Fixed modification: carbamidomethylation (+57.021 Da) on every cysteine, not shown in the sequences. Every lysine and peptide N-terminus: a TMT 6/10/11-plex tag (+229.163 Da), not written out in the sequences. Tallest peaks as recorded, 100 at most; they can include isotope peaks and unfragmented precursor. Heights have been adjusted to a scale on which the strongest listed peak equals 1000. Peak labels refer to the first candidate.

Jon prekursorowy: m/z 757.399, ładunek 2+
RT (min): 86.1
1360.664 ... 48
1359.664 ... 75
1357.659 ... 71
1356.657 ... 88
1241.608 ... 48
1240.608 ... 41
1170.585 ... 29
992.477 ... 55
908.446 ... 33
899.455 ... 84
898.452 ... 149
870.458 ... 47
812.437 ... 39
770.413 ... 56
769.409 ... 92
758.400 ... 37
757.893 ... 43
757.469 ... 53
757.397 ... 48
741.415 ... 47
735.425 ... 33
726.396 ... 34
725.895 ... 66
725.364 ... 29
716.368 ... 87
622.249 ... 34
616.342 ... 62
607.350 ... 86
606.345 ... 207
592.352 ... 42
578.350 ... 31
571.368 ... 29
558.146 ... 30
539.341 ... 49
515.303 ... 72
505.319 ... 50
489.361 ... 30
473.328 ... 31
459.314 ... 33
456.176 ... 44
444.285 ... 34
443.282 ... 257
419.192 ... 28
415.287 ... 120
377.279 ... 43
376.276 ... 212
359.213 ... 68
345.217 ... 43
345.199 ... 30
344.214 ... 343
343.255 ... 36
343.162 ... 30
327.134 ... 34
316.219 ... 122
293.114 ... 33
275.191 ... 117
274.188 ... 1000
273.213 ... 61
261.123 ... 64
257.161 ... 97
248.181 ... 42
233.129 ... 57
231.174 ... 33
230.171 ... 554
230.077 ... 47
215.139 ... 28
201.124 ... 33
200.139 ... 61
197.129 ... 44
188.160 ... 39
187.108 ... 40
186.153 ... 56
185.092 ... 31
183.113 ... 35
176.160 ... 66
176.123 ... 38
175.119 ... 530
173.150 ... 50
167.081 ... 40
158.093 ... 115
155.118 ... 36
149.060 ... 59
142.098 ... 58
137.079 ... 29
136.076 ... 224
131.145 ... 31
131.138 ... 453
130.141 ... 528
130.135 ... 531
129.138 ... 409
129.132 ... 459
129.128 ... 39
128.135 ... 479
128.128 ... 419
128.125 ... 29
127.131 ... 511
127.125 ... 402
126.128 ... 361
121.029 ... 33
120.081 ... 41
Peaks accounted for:
- reporter ion, 126.13
- reporter ion, 127.13
- reporter ion, 127.13
- reporter ion, 128.13
- reporter ion, 128.13
- reporter ion, 128.14
- reporter ion, 129.13
- reporter ion, 129.13
- reporter ion, 129.14
- reporter ion, 130.14
- reporter ion, 130.14
- reporter ion, 131.14
- reporter ion, 131.15
- imm(Y), 136.08
- imm(Y) isotope, 137.08
- y_1-NH3, 158.09
- y_1, 175.12
- y_1 isotope, 176.12
- int ND, 230.08
- intact tag, 230.17
- intact tag isotope, 231.17
- y_2-NH3, 257.16
- y_2, 274.19
- y_2 isotope, 275.19
- int YE, 293.11
- a_1, 316.22
- int YY, 327.13
- int LND, 343.16
- b_1, 344.21
- b_1 isotope, 345.22
- a_2, 415.29
- b_2, 443.28
- b_2 isotope, 444.29
- int YYE, 456.18
- a_3, 578.35
- b_3, 606.35
- b_3 isotope, 607.35
- y_5, 616.34
- a_4, 741.42
- precursor 2+, 757.40
- precursor 2+ isotope, 757.89
- precursor 2+ 2nd isotope, 758.40
- b_4, 769.41
- b_4 isotope, 770.41
- a_5, 870.46
- b_5, 898.45
- b_5 isotope, 899.46
- y_7, 908.45
- y_9, 1170.59
- b_8, 1240.61
- b_8 isotope, 1241.61
First choice: NVYYELNDVR (high, 99%)
Modified residues: only the fixed ones
Calculated monoisotopic mass: 1512.7775 Da
Matched intensity: 80%
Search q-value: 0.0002
Measured neutral mass: 1512.783 Da
Order taken from the database: L6-D8

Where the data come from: Species of origin: Mus musculus. The sample: material: spinal cord, Triton X-100 insoluble fraction; extract: 0.5% Triton X-100 insoluble fraction. Proteins were cut into peptides with trypsin. For these measurements the instrument was Orbitrap Fusion Lumos.